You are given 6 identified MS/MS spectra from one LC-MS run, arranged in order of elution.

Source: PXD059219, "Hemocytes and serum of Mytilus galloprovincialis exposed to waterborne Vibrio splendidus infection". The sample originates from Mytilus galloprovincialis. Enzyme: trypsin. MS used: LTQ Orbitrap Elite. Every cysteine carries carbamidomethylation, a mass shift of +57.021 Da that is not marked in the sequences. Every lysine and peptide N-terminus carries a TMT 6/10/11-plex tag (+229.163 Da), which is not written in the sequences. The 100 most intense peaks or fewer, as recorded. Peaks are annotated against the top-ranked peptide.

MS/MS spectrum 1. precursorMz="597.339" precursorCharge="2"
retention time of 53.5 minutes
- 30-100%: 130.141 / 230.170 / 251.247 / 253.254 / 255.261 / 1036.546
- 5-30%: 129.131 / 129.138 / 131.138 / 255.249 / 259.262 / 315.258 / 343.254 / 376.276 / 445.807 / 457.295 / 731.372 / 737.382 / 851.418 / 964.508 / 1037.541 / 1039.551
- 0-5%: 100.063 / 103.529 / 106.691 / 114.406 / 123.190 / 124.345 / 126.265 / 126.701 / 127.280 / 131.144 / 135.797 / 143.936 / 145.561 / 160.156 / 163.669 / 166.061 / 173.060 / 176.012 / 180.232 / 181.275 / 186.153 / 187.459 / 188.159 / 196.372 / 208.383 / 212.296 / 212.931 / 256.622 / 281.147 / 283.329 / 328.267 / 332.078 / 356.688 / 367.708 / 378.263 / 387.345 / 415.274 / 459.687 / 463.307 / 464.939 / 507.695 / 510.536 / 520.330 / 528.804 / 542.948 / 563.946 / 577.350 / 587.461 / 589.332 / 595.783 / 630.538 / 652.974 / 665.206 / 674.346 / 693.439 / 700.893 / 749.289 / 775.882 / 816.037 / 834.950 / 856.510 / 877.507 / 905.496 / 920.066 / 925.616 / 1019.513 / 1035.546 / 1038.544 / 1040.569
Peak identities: 376.276 [y1]; 463.307 [y2]; 520.330 [y3]; 577.350 [y4]; 737.382 [y5]; 851.418 [y6]; 343.254 [b1]; 457.295 [b2]; 674.346 [b4]; 731.372 [b5]; 315.258 [a1]; 589.332 [a3]; 230.170 [intact tag]; 129.131 [reporter]; 129.138 [reporter]; 130.141 [reporter]; 131.138 [reporter]; 131.144 [reporter]
Top candidate: LNCGGSK
Match confidence: 90%
Theoretical neutral mass: 1192.6640 Da
Explained intensity: 35%
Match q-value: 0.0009
Protein match: aldehyde dehydrogenase (NAD(+)) (MGAL_10B092380B, A0A8B6DV58)
Protein positions: 194-200

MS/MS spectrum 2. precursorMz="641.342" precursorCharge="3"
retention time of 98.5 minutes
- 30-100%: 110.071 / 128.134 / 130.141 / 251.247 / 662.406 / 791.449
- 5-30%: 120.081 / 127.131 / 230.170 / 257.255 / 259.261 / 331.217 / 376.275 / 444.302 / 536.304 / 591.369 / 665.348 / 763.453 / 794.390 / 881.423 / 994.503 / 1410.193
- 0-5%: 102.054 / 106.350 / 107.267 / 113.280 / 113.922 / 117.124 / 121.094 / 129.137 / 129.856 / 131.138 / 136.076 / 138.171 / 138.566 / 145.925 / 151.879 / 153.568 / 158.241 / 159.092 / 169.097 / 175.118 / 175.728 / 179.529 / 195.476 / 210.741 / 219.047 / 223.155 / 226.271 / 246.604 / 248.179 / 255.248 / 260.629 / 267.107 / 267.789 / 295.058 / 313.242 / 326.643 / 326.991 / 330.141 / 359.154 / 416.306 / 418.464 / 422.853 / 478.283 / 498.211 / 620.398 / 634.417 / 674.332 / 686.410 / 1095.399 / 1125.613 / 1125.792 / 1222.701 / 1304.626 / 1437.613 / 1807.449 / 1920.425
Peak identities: 376.275 [y1]; 536.304 [y2]; 665.348 [y3]; 794.390 [y4]; 881.423 [y5]; 994.503 [y6]; 331.217 [b1]; 444.302 [b2]; 591.369 [b3]; 662.406 [b4]; 791.449 [b5]; 416.306 [a2]; 763.453 [a5]; 267.107 [int(EH)]; 102.054 [Imm-E]; 110.071 [Imm-H]; 120.081 [Imm-F]; 230.170 [intact tag]; 127.131 [reporter]; 128.134 [reporter]; 129.137 [reporter]; 130.141 [reporter]; 131.138 [reporter]
Top candidate: TIFAEHLSEECK
Match confidence: 99%
Theoretical neutral mass: 1921.0021 Da
Explained intensity: 75%
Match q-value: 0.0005
Protein match: Large subunit ribosomal protein L3e (MGAL_10B086701, A0A8B6D622)
Protein positions: 106-117

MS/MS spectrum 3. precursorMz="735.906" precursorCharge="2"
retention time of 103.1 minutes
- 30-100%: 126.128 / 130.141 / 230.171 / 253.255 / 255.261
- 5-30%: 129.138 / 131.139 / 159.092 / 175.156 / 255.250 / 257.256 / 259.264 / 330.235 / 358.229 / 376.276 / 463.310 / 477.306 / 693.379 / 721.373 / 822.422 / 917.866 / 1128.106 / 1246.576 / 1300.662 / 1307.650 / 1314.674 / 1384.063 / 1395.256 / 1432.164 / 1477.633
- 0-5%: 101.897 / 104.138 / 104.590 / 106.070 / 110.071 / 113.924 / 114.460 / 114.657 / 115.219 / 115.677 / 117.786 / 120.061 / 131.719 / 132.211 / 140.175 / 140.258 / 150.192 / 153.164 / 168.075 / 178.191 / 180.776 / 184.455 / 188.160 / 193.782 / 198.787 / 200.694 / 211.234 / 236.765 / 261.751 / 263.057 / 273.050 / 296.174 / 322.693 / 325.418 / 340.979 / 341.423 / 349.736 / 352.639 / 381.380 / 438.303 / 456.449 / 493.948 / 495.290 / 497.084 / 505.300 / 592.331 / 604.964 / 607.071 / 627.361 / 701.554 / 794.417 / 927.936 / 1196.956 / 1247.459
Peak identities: 376.276 [y1]; 463.310 [y2]; 358.229 [b1]; 505.300 [b2]; 592.331 [b3]; 721.373 [b4]; 822.422 [b5]; 330.235 [a1]; 477.306 [a2]; 693.379 [a4]; 159.092 [Imm-W]; 230.171 [intact tag]; 126.128 [reporter]; 129.138 [reporter]; 130.141 [reporter]; 131.139 [reporter]
Top candidate: QFSETWSK
Match confidence: 90%
Theoretical neutral mass: 1469.7920 Da
Explained intensity: 39%
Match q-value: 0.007

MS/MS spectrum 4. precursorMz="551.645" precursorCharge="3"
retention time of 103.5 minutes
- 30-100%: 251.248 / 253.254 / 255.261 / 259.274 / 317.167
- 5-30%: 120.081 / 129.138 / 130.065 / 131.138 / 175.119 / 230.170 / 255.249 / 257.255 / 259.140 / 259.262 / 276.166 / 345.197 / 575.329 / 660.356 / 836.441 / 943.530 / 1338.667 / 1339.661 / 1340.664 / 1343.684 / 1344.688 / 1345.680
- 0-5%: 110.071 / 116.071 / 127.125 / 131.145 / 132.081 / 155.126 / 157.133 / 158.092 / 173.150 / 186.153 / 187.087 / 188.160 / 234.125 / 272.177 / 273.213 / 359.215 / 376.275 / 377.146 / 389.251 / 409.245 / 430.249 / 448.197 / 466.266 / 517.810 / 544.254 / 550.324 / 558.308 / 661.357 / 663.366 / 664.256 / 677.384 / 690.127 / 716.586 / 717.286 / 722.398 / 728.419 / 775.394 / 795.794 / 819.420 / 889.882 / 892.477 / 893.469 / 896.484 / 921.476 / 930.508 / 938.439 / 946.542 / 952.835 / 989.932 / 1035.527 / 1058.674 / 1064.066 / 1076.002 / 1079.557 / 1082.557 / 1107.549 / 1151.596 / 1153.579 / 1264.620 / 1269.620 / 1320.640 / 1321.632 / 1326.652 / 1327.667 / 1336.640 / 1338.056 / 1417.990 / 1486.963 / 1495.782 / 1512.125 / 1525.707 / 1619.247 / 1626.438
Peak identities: 175.119 [y1]; 276.166 [y2]; 389.251 [y3]; 575.329 [y4]; 722.398 [y5]; 836.441 [y6]; 345.197 [b1]; 409.245 [b3^2]; 466.266 [b4^2]; 158.092 [y1-NH3]; 259.140 [y2-NH3]; 558.308 [y4-NH3]; 819.420 [y6-NH3]; 120.081 [Imm-F]; 230.170 [intact tag]; 127.125 [reporter]; 129.138 [reporter]; 131.138 [reporter]; 131.145 [reporter]
Top candidate: DKDNFWITR
Match confidence: 90%
Theoretical neutral mass: 1651.9088 Da
Explained intensity: 20%
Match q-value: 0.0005
Protein match: Actin-related protein 2 (MGAL_10B061565, A0A8B6EGI0)
Protein positions: 367-375

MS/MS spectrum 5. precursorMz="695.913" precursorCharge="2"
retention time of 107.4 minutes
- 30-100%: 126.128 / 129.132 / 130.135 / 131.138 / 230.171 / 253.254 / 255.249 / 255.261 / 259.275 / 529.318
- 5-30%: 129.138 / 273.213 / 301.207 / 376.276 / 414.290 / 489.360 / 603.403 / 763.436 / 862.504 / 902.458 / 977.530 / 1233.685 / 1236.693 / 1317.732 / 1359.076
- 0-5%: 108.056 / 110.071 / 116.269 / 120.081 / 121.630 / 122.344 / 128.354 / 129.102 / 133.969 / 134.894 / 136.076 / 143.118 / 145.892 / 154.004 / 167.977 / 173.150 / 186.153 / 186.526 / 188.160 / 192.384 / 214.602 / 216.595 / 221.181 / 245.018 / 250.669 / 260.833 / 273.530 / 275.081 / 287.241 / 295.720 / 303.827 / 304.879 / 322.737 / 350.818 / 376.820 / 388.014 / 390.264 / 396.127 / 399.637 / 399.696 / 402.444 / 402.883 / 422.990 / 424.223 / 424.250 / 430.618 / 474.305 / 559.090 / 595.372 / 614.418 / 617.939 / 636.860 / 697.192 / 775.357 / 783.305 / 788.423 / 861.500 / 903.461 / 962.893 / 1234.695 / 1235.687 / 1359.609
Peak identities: 376.276 [y1]; 489.360 [y2]; 603.403 [y3]; 763.436 [y4]; 862.504 [y5]; 977.530 [y6]; 301.207 [b1]; 414.290 [b2]; 529.318 [b3]; 788.423 [b5]; 902.458 [b6]; 273.213 [a1]; 230.171 [intact tag]; 126.128 [reporter]; 129.132 [reporter]; 129.138 [reporter]; 130.135 [reporter]; 131.138 [reporter]; 903.461 [b6+i]
Top candidate: AIDVCNLK
Match confidence: 99%
Theoretical neutral mass: 1389.8056 Da
Explained intensity: 45%
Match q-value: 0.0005
Protein match: Glycerol-3-phosphate dehydrogenase (MGAL_10B063927, A0A8B6FJG6)
Protein positions: 551-558

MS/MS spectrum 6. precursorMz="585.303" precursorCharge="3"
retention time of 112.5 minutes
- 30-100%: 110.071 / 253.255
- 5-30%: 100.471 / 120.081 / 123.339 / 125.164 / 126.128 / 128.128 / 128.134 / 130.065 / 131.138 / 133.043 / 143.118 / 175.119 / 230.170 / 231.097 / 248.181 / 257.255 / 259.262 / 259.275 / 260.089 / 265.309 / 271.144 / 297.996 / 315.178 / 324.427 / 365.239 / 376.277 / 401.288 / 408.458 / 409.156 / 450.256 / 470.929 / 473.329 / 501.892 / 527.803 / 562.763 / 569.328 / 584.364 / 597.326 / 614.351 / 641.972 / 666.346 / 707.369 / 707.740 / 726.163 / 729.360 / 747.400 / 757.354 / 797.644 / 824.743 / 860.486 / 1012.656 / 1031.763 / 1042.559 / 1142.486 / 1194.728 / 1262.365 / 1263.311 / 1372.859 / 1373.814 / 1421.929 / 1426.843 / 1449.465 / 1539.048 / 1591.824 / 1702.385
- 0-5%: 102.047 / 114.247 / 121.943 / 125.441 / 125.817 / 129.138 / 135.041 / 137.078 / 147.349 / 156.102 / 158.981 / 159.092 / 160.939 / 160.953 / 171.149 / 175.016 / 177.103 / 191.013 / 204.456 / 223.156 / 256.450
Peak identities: 175.119 [y1]; 401.288 [y3]; 747.400 [y7]; 860.486 [y8]; 450.256 [b2]; 597.326 [b3]; 757.354 [b4]; 365.239 [a1]; 569.328 [a3]; 729.360 [a4]; 260.089 [int(SGD)]; 110.071 [Imm-H]; 120.081 [Imm-F]; 133.043 [Imm-C(cam)]; 230.170 [intact tag]; 126.128 [reporter]; 128.128 [reporter]; 128.134 [reporter]; 129.138 [reporter]; 131.138 [reporter]
Top candidate: YGFCHLSSGDLLR
Match confidence: 99%
Theoretical neutral mass: 1752.8820 Da
Explained intensity: 43%
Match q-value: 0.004
Protein match: adenylate kinase (MGAL_10B065799, A0A8B6BEU5)
Protein positions: 918-930